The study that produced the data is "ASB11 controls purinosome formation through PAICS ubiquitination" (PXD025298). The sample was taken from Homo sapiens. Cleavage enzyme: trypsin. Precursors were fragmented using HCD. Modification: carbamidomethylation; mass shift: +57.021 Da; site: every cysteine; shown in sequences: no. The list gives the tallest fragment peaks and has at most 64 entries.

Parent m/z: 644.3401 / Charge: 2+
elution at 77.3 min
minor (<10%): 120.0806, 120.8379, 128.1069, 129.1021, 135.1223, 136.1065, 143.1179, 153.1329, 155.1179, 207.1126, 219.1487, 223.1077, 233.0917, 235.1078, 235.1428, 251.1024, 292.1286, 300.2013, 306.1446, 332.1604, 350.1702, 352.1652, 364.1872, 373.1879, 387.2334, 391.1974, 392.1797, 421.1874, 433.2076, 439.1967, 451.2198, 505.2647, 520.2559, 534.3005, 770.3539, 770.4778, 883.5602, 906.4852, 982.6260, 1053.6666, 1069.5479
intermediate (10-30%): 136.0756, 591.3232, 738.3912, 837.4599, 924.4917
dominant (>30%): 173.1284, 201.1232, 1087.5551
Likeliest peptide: TVYSVFGFSFK(+6)
P(correct): 99%
Also possible: nothing close
PTMs: a heavy SILAC label on K11; Elemental formula: C58[13C]6H88N12O16; From protein: Threonine--tRNA ligase 1, cytoplasmic (TARS1, P26639); Protein positions: 485-495; Stretches of unproven order: T1-V2
Fragment assignments:
- y1, 153.1329
- y2, 300.2013
- y3, 387.2334
- y4, 534.3005
- y5, 591.3232
- y6, 738.3912
- y7, 837.4599
- y8, 924.4917
- y9, 1087.5551
- b2, 201.1232
- b3, 364.1872
- b4, 451.2198
- y1-H2O, 135.1223
- y1-NH3, 136.1065
- y8-H2O, 906.4852
- y9-H2O, 1069.5479
- b4-H2O, 433.2076
- a2, 173.1284
- internal FS-CO, 207.1126
- internal YS-CO, 223.1077
- internal YS-H2O, 233.0917
- internal FS, 235.1078
- internal YS, 251.1024
- internal GFS, 292.1286
- internal VYS-H2O, 332.1604
- internal VYS, 350.1702
- internal FGF, 352.1652
- internal SVFG, 391.1974
- internal FGFS, 439.1967
- imm. F, 120.0806
- imm. Y, 136.0756